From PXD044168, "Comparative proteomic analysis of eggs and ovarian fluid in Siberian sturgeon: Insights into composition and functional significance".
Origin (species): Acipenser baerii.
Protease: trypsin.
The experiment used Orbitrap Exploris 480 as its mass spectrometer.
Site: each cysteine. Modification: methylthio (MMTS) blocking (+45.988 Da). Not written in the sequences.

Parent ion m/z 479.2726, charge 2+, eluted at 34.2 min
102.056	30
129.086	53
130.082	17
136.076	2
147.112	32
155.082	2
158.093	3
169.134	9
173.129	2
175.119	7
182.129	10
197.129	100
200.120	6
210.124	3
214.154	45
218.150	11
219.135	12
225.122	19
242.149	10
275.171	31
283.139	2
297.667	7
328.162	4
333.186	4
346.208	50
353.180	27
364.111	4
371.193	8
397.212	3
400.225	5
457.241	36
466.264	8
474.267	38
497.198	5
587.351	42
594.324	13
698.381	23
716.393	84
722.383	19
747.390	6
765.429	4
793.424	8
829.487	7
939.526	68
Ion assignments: 147.112: y(1) +K, 218.150: y(2) +A, 275.171: y(3) +G, 346.208: y(4) +A, 474.267: y(5) +Q, 587.351: y(6) +I, 716.393: y(7) +E, 242.149: b(2) +QI, 371.193: b(3) +E, 457.241: y(5)-NH3, 698.381: y(7)-H2O, 225.122: b(2)-NH3, 353.180: b(3)-H2O, 466.264: b(4)-H2O, 594.324: b(5)-H2O, 722.383: b(7)-H2O, 793.424: b(8)-H2O, 214.154: a(2), 328.162: int(QAGA), 102.056: E immonium
Match: QIEIQAGAK (99%)
PTMs: none; Elemental formula: C41H72N12O14; Calculated monoisotopic mass: 956.5291 Da; Bond coverage: 7 of 8; Measured neutral mass: 956.531 Da; Specificity: one end was not made by the enzyme; Order not shown by the fragments: Q1-I2